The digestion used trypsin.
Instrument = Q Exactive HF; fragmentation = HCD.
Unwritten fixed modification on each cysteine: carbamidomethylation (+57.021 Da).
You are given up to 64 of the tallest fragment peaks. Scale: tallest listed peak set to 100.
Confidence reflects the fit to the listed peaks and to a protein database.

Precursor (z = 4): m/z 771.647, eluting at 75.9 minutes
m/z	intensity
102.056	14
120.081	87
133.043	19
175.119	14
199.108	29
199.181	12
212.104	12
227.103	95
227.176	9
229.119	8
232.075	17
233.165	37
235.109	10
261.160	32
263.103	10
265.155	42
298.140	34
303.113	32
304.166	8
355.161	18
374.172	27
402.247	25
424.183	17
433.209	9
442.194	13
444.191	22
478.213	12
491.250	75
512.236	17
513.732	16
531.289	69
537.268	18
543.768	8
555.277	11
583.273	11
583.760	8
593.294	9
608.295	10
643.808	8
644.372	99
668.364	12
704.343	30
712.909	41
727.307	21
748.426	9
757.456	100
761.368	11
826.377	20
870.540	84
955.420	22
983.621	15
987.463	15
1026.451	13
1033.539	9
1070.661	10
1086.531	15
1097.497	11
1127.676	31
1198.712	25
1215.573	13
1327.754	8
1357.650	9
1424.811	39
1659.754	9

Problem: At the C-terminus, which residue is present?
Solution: R, arginine.

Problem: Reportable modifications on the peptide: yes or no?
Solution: No modifications to list.

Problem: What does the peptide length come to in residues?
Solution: Its length is 29 residues.

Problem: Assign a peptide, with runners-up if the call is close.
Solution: {"FLPSCVGPEVEAACAAPEAGSIILLENLR": 0.99}

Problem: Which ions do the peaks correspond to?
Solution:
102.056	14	imm E
120.081	87	imm F
133.043	19	imm C(cam)
175.119	14	y1
199.108	29	internal PE-CO
199.181	12	internal II-CO
212.104	12	?
227.103	95	internal PE
227.176	9	internal II
229.119	8	internal EV
232.075	17	internal AC
233.165	37	a2
235.109	10	?
261.160	32	b2
263.103	10	?
265.155	42	?
298.140	34	internal APE
303.113	32	internal AAC
304.166	8	?
355.161	18	internal PEAG
374.172	27	?
402.247	25	y3
424.183	17	?
433.209	9	?
442.194	13	internal PEAGS
444.191	22	internal PSCV
478.213	12	?
491.250	75	?
512.236	17	?
513.732	16	?
531.289	69	y4
537.268	18	?
543.768	8	?
555.277	11	internal PEAGSI
583.273	11	?
583.760	8	?
593.294	9	?
608.295	10	?
643.808	8	?
644.372	99	y5
668.364	12	?
704.343	30	b6
712.909	41	y13²⁺
727.307	21	?
748.426	9	y14²⁺
757.456	100	y6
761.368	11	b7
826.377	20	?
870.540	84	y7
955.420	22	?
983.621	15	y8
987.463	15	b9
1026.451	13	?
1033.539	9	?
1070.661	10	y9
1086.531	15	b10
1097.497	11	?
1127.676	31	y10
1198.712	25	y11
1215.573	13	b11
1327.754	8	y12
1357.650	9	b13
1424.811	39	y13
1659.754	9	b16